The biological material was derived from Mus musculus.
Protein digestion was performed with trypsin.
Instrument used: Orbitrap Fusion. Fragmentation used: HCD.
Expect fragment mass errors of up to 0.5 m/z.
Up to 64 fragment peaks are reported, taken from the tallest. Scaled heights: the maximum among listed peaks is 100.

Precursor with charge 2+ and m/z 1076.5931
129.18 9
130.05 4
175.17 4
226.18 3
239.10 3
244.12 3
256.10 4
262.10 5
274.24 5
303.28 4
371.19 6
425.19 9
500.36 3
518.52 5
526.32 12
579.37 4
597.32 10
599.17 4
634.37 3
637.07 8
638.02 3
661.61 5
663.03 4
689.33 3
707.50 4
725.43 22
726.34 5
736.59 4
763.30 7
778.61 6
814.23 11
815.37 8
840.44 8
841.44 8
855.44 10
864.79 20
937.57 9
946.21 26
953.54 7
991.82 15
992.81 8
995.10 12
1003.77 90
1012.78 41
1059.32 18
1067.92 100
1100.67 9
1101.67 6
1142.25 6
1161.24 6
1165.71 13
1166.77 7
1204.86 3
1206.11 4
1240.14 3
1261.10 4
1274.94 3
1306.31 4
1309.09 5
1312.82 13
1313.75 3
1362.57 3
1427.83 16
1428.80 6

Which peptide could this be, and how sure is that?
VRDKLNNLVLFDKATYDK 0.99

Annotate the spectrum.
y2+ at 262.10 | y3+ at 425.19 | y4+ at 526.32 | y5+ at 597.32 | y6+ at 725.43 | y9+ at 1100.67 | b2+ at 256.10 | b3+ at 371.19 | b8+ at 953.54 | b10+ at 1165.71 | b12+ at 1427.83 | b14++ at 814.23 | b15++ at 864.79 | b16++ at 946.21 | b17++ at 1003.77 | y1-H2O+ at 129.18 | y2-H2O+ at 244.12 | y5-H2O+ at 579.37 | y6-H2O+ at 707.50 | b2-NH3+ at 239.10 | y7+ or b7+ at 840.44 | b11+ or y11+ at 1312.82 | parent-H2O++ at 1067.92 | y9+ isotope at 1101.67 | b10+ isotope at 1166.77 | b12+ isotope at 1428.80

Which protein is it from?
Small ribosomal subunit protein eS25 (Rps25, P62852), residues 40 to 57.

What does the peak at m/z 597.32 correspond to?
That peak, m/z 597.32, is y5+: the last 5 residues (ATYDK), charge 1+.